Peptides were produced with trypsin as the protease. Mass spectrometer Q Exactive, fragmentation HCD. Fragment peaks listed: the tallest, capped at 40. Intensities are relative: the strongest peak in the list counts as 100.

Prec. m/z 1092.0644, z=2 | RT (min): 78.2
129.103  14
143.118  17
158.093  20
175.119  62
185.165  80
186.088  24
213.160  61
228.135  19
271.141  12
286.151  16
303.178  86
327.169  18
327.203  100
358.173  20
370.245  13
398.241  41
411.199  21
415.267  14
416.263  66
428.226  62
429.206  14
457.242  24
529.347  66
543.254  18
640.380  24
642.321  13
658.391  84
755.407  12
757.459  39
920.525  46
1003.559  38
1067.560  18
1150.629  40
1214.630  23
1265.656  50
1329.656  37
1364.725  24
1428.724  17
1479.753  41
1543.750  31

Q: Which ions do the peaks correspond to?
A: y1 (175.119); y2 (303.178); y3 (416.263); y4 (529.347); y5 (658.391); y6 (757.459); y7 (920.525); y8 (1067.560); y9 (1214.630); y10 (1329.656); y11 (1428.724); y12 (1543.750); b2 (213.160); b3 (327.203); b4 (398.241); b5 (640.380); b6 (755.407); y1-17 (158.093); y2-17 (286.151); y8-64 (1003.559); y9-64 (1150.629); y10-64 (1265.656); y11-64 (1364.725); y12-64 (1479.753); a2 (185.165); a4 (370.245); int NA (186.088); int IN (228.135); int K(gg)D (358.173); int NAK(gg) (428.226); int K(gg)DV (457.242); int NAK(gg)D (543.254)

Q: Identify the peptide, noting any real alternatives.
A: VINAK(gg)DVDFM(ox)YVELIQR
Confidence: high
Other possibilities: none in contention